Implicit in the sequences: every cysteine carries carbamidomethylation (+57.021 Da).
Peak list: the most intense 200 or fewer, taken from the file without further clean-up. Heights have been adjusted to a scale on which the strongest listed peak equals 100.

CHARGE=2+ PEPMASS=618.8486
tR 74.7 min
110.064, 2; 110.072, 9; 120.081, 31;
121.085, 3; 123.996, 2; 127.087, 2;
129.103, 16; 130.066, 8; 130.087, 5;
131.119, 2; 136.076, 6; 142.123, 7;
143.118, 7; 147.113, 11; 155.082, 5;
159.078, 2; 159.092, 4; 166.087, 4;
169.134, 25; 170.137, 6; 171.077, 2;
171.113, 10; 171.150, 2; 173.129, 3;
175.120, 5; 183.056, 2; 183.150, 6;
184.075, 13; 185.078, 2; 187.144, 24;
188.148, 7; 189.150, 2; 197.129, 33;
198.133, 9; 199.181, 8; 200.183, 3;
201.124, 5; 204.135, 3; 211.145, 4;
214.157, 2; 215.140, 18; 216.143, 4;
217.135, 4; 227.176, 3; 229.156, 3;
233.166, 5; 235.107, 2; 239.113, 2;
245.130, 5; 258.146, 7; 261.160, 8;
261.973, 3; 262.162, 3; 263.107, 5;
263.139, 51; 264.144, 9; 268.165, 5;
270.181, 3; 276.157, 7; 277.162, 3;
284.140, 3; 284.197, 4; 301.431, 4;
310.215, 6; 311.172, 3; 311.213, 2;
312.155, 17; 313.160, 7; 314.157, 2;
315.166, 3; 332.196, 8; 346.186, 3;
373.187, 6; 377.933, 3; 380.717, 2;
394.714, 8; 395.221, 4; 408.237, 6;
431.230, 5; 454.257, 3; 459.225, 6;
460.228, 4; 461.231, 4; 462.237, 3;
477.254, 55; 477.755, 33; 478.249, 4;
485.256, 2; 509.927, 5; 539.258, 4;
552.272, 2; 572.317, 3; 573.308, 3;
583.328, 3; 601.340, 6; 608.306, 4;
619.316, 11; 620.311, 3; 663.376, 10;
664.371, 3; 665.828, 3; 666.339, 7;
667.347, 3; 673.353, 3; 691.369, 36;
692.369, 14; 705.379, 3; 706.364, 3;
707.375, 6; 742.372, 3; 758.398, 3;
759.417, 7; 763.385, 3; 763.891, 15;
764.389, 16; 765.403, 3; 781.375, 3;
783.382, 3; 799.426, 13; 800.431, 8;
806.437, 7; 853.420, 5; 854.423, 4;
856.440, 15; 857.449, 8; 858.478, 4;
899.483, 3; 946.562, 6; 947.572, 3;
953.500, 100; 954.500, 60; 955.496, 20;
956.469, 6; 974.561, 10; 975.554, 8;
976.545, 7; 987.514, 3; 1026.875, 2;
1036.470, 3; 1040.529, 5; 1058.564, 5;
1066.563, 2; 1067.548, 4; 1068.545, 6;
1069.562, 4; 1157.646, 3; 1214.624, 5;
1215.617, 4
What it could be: {"LGIPGPRPWPF": 0.99}
Monoisotopic mass: 1235.6815 Da; Cleavages seen: 6 of 10; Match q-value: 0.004; Peptide ends: one end was not made by the enzyme
Labelled peaks:
120.08 immonium F
121.09 immonium F isotope
143.12 a_2
159.09 immonium W
166.09 y_1
171.11 b_2
245.13 y_2-H2O
263.14 y_2
264.14 y_2 isotope
268.17 internal GIP
284.20 b_3
408.24 internal PGPR
477.25 y_8++
477.76 y_8++ isotope
691.37 internal PGPRPW
692.37 internal PGPRPW isotope
799.43 y_6
800.43 y_6 isotope
856.44 y_7
857.45 y_7 isotope
946.56 a_9
947.57 a_9 isotope
953.50 y_8
954.50 y_8 isotope
955.50 y_8 2nd isotope
974.56 b_9

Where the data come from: Species: Danio rerio. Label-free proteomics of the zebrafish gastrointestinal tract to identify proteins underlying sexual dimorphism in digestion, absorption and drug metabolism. Recorded for this sample: material: gastrointestinal tract. The digest was prepared with trypsin. Fragmentation by HCD; spectra measured on Q Exactive HF.